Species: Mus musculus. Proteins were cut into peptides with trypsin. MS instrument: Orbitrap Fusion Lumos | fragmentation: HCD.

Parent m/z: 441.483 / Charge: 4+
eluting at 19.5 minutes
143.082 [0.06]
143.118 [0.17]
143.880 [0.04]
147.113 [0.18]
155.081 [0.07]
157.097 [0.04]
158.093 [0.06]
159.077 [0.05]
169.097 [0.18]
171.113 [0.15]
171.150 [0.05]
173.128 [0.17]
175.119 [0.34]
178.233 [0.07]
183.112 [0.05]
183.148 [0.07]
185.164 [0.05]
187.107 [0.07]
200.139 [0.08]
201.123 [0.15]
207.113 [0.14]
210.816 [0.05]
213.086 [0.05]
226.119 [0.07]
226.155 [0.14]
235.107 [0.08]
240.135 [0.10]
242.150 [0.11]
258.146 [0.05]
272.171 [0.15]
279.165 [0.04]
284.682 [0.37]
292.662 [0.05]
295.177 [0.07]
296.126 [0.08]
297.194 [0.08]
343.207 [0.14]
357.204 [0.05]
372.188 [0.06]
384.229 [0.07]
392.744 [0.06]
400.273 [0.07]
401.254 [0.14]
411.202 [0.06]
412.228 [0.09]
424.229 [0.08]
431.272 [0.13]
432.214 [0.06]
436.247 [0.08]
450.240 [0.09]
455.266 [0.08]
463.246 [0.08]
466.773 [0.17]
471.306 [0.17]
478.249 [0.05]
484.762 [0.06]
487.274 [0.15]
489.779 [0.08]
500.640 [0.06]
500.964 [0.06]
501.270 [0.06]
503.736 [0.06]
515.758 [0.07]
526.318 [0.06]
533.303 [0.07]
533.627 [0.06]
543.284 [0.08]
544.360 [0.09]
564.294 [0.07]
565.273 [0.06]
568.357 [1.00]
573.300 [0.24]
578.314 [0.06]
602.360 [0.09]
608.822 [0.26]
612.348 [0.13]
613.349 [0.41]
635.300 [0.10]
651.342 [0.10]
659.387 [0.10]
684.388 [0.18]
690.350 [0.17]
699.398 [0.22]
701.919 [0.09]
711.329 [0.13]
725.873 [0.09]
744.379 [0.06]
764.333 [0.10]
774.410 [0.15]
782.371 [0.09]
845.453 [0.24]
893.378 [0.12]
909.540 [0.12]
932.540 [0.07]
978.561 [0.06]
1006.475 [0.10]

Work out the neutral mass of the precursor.
Neutral mass: 1761.903 Da; formula: (m/z − 1.00728) × 4.

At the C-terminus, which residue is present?
Arginine, written R.

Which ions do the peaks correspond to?
- 175.119: y1
- 431.272: y3
- 544.360: y4
- 659.387: y5
- 774.410: y6
- 845.453: y7
- 487.274: y8²⁺
- 573.300: y10²⁺
- 608.822: y11²⁺
- 690.350: y12²⁺
- 725.873: y13²⁺
- 242.150: b2
- 384.229: b4
- 158.093: y1-NH3
- 564.294: y10-H2O²⁺
- 295.177: b3-H2O
- 372.188: int AGDK

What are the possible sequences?
LQAAYAGDKADDIQKR 99%

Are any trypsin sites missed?
2, C-terminal to K9 and K15.

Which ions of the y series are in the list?
y1, y3, y4, y5, y6, y7, y8, y10, y11, y12 and y13.